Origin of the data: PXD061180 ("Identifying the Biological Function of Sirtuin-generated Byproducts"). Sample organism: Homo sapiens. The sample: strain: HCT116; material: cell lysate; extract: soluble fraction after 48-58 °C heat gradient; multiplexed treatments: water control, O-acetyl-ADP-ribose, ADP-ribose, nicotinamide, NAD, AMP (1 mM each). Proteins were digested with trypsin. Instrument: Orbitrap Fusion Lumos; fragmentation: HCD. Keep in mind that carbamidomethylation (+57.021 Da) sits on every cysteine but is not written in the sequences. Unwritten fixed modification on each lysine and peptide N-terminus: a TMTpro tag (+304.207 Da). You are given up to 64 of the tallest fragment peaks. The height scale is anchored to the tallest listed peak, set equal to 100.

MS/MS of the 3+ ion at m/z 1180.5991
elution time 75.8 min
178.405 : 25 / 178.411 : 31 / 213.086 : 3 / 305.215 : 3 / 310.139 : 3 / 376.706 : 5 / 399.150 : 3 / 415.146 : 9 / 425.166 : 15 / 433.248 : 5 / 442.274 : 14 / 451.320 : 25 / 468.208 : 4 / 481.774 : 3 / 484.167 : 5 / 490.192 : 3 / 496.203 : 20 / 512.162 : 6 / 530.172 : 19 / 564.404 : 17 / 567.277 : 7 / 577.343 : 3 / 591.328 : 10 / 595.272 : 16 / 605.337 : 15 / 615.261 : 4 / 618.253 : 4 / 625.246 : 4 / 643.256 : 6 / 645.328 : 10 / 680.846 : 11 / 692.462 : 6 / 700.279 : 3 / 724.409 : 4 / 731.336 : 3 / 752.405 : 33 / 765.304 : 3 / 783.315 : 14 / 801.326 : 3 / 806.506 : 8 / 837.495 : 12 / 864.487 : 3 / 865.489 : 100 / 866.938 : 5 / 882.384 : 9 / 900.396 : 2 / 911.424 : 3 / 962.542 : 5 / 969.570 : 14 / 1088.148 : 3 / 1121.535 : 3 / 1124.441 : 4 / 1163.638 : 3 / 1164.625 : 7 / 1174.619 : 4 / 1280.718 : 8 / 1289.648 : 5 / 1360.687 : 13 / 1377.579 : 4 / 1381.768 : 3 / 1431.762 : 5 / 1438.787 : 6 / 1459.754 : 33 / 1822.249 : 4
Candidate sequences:
#1 HYFLPPDDAVPSDDDLGTVPDYNQLK [0.99]
Calculated mass: 3538.7753 Da
Mass error: +0.0 ppm
Matched intensity: 78%
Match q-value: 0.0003
Organism: Homo sapiens
Measured neutral mass: 3538.775 Da
Specificity: one end was not made by the enzyme
Fragment ions: 213.086 -> internal-PD | 305.215 -> whole tag | 310.139 -> internal-PPD | 376.706 -> b3++ | 399.150 -> internal-PDDA | 415.146 -> internal-PSDD | 425.166 -> internal-PPDD | 433.248 -> b4++ | 442.274 -> b1 | 451.320 -> y1 | 481.774 -> b5++ | 490.192 -> internal-PDYN | 496.203 -> internal-PPDDA | 530.172 -> internal-PSDDD | 564.404 -> y2 | 577.343 -> a2 | 591.328 -> y7++ | 595.272 -> internal-PPDDAV | 605.337 -> b2 | 618.253 -> internal-PDYNQ | 643.256 -> internal-PSDDDL | 645.328 -> b8++ | 680.846 -> b9++ | 692.462 -> y3 | 724.409 -> a3 | 731.336 -> internal-PDYNQL | 752.405 -> b3 | 806.506 -> y4 | 837.495 -> a4 | 865.489 -> b4 | 962.542 -> b5 | 969.570 -> y5 | 1121.535 -> b18-H2O++ | 1163.638 -> y7-H2O | 1164.625 -> y7-NH3 | 1174.619 -> b7 | 1280.718 -> y8 | 1289.648 -> b8 | 1360.687 -> b9 | 1381.768 -> y9 | 1431.762 -> a10 | 1438.787 -> y10 | 1459.754 -> b10